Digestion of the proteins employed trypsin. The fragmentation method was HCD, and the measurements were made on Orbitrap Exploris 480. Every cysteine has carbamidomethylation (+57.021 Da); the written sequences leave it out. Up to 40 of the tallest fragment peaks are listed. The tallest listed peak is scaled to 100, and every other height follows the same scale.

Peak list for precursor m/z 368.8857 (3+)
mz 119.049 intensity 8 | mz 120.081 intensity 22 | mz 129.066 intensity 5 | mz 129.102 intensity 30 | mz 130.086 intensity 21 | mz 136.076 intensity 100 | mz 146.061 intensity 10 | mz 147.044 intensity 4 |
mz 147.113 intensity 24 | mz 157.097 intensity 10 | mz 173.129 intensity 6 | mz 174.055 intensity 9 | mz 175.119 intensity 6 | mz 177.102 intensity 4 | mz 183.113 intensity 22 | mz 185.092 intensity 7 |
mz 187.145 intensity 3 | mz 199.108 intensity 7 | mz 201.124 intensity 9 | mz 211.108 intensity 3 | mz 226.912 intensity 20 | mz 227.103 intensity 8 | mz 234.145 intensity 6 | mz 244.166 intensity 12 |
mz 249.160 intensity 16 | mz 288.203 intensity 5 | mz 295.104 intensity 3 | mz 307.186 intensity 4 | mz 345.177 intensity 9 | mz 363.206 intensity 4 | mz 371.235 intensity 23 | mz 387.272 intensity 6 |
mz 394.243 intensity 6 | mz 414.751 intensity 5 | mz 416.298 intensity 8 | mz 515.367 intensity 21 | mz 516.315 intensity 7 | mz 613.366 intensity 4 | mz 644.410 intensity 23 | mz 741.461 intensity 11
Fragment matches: 147.113 y1+ | 416.298 y3+ | 515.367 y4+ | 644.410 y5+ | 741.461 y6+ | 371.235 y6++ | 414.751 y7++ | 129.102 y1-H2O+ | 130.086 y1-NH3+ | 249.160 a2+ | 363.206 parent-NH3+++ | 157.097 int SP-CO | 173.129 int LS-CO | 183.113 int LS-H2O | 185.092 int SP | 199.108 int PE-CO | 201.124 int LS | 227.103 int PE | 136.076 Imm-Y
Ranked matches:
1) YLSPEVLRK: secure
Mods: none
Matched intensity: 69%
Backbone bonds with an ion: 6 of 8
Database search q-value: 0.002
Observed mass: 1103.635 Da
Specificity: one end was not made by the enzyme
Residues whose order the peaks leave open: Y1-L2, L7-R8